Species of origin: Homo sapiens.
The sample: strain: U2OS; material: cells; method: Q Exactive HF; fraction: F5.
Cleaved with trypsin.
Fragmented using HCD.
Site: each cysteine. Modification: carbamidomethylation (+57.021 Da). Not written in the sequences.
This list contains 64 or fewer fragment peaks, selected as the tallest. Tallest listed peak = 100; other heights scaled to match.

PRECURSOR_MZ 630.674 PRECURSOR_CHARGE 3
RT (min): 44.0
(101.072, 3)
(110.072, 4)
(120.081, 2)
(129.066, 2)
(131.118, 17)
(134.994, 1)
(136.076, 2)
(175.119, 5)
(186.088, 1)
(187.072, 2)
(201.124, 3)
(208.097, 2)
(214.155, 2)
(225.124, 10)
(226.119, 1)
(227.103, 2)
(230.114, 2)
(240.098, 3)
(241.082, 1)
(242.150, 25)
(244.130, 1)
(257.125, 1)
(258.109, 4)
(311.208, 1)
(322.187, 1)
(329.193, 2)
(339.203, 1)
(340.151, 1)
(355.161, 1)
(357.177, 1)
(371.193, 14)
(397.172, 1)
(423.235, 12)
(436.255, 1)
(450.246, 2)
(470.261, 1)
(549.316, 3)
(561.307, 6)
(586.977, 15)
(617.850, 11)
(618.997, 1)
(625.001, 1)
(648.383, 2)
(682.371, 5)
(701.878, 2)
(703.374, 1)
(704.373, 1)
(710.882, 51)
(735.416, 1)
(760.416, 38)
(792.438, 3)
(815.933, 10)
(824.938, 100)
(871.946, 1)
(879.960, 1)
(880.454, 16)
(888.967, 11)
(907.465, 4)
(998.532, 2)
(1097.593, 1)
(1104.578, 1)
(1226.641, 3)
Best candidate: IQEVGEITNLRVN[+0.9840]FTR (confidence 75%); or IQEVGEITN[+0.9840]LRVNFTR (confidence 20%)
Organism: Homo sapiens
Ion assignments for the leading candidate: 175.119 is y1 +R, 423.235 is y3 +FT, 561.307 is y9(2+), 617.850 is y10(2+) +I, 682.371 is y11(2+) +E, 710.882 is y12(2+) +G, 760.416 is y13(2+) +V, 824.938 is y14(2+) +E, 888.967 is y15(2+) +Q, 242.150 is b2 +IQ, 371.193 is b3 +E, 470.261 is b4 +V, 1097.593 is b10, 1104.578 is y9-NH3, 701.878 is y12-H2O(2+), 815.933 is y14-H2O(2+), 879.960 is y15-H2O(2+), 880.454 is y15-NH3(2+), 225.124 is b2-NH3, 214.155 is a2, 625.001 is p-NH3(3+), 187.072 is internal GE, 230.114 is internal QE-CO, 240.098 is internal QE-H2O, 258.109 is internal QE, 357.177 is internal QEV, 101.072 is immonium Q, 120.081 is immonium F